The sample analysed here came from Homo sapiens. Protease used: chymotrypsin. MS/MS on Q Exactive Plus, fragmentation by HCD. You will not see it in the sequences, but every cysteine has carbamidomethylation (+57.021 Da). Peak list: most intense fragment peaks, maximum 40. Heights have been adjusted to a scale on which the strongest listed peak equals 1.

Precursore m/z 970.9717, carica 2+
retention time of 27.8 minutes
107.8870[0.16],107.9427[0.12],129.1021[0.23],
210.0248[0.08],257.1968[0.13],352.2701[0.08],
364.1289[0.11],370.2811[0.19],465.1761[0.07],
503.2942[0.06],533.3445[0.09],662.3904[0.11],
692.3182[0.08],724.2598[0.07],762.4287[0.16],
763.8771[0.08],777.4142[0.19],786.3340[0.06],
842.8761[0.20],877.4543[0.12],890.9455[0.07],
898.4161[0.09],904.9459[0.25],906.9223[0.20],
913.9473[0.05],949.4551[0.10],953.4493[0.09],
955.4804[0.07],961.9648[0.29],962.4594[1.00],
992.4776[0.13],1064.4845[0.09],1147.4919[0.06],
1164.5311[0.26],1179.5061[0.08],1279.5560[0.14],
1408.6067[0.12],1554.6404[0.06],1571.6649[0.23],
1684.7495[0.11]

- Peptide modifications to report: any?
  Nope.

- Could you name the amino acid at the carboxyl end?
  Asparagine, N.

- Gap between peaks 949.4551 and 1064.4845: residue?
  The spacing of 115.0294 matches aspartate (D), whose residue mass is 115.0269.

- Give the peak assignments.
  m/z 257.1968: b2
m/z 352.2701: b3-H2O
m/z 370.2811: b3
m/z 503.2942: y4
m/z 533.3445: b4
m/z 662.3904: b5
m/z 762.4287: y6
m/z 777.4142: b6
m/z 786.3340: y13^2
m/z 842.8761: y14^2
m/z 877.4543: y7
m/z 898.4161: y15-NH3^2
m/z 904.9459: b15^2
m/z 906.9223: y15^2
m/z 949.4551: b8
m/z 961.9648: precursor-H2O^2
m/z 962.4594: precursor-NH3^2
m/z 992.4776: y8
m/z 1064.4845: b9
m/z 1164.5311: y10
m/z 1179.5061: b10
m/z 1279.5560: y11
m/z 1408.6067: y12
m/z 1554.6404: y13-NH3
m/z 1571.6649: y13
m/z 1684.7495: y14

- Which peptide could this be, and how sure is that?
  KKIYEDGDDDMKRTIN - 99%

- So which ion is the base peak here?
  You are looking at precursor-NH3^2 at m/z 962.4594, which corresponds to the whole peptide after loss of ammonia.

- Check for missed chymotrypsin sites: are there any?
  The chain stayed uncut after Y4, which makes 1.

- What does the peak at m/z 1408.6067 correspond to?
  Identity of m/z 1408.6067: y12 - the last 12 residues (EDGDDDMKRTIN), charge 1+.